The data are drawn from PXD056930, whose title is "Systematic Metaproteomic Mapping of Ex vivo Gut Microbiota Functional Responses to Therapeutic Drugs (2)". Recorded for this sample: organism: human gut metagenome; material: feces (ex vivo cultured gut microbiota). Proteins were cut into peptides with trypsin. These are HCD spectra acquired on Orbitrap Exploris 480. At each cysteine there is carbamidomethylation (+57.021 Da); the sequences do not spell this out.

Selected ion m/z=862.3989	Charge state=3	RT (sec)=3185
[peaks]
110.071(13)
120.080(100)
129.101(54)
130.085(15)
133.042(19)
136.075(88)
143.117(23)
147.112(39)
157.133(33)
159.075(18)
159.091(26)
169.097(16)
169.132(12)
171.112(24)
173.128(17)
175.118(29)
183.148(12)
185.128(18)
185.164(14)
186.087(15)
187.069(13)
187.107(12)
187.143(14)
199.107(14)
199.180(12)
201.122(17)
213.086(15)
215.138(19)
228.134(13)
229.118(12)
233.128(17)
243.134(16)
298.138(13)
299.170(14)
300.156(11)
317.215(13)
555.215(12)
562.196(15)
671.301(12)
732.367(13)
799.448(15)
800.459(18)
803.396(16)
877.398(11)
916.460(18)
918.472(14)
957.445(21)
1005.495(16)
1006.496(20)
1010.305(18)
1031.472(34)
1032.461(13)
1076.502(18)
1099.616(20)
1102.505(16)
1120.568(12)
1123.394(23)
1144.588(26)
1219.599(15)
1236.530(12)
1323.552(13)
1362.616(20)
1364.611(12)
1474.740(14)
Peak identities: y1 147.112, y3 317.215, y6 732.367, y7 803.396, y10 1076.502, y11 1236.530, y12 1323.552, b2 185.128, b3 299.170, y1-18 129.101, y1-17 130.085, a2 157.133, internal PAE 298.138, imm(F) 120.080, imm(C(cam)) 133.042, imm(W) 159.091
ID: AINASPAELFFTSCGSEADNWAVK
Probability: 90%
Modified residues: only the fixed ones; Monoisotopic mass: 2584.1904 Da; Error: -6.0 ppm; Matched intensity: 33%; Cleavages seen: 9 of 23; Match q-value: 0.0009